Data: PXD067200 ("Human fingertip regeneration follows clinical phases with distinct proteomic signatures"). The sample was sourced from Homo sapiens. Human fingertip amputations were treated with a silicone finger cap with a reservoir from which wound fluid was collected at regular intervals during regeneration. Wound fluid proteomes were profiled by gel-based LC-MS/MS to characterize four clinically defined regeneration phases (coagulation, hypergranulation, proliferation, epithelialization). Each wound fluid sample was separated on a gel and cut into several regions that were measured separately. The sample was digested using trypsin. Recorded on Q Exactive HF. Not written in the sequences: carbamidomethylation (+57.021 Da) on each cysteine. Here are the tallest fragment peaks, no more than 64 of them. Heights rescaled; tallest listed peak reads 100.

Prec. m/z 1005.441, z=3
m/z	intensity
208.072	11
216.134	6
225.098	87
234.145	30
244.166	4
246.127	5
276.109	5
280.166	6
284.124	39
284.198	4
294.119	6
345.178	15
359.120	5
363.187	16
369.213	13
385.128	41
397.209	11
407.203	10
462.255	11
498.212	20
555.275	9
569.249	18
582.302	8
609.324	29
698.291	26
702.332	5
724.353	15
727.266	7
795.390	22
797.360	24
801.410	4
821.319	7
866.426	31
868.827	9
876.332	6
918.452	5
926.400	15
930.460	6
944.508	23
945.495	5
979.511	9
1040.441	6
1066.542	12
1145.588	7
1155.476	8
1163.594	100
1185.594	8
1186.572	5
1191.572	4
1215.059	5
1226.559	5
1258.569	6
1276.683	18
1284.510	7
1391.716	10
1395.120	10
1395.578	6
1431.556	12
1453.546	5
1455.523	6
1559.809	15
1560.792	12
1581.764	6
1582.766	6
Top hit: SHCIAEVENDEM[+15.9949]PADLPSLAADFVESK, carrying an aluminium ion in place of three protons (+23.958 Da) at an undetermined site
Match probability: 0.90
Protein: Albumin (ALB, P02768) | Location: 311-337 | Species: Homo sapiens
Fragment annotation: 216.134 y2-H2O+; 225.098 b2+; 234.145 y2+; 284.124 internal-PAD; 345.178 y3-H2O+; 363.187 y3+; 369.213 internal-PSLA; 385.128 b3+; 397.209 internal-PADL; 462.255 y4+; 498.212 b4+; 555.275 internal-PSLAAD; 569.249 b5+; 582.302 y11++; 609.324 y5+; 698.291 b6+; 724.353 y6+; 795.390 y7+; 797.360 b7+; 866.426 y8+; 926.400 b8+; 979.511 y9+; 1040.441 b9+; 1066.542 y10+; 1145.588 y11-H2O+; 1163.594 y11+; 1276.683 y12+; 1391.716 y13+; 1455.523 b12+; 1559.809 y15+